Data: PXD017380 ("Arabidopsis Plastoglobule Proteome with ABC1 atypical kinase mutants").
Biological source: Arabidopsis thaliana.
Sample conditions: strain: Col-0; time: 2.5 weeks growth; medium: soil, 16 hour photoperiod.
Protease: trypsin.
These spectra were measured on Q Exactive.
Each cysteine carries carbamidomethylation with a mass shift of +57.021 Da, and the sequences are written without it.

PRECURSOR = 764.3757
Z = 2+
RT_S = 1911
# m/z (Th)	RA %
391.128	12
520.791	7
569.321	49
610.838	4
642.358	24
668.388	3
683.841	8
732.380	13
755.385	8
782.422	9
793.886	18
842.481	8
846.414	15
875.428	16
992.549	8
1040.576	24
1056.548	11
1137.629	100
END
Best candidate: NEM(ox)PPTSIPEIQR (confidence 0.90)
PTMs: oxidation on M3; Precursor mass error: -2.0 ppm; Cleavages seen: 4 of 12; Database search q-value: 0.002; Precursor neutral mass: 1526.737 Da
Explained peaks: 642.358 is y5, 842.481 is y7, 1040.576 is y9, 520.791 is y9^2, 1137.629 is y10, 569.321 is y10^2, 391.128 is b3, 732.380 is p-CH4SO^2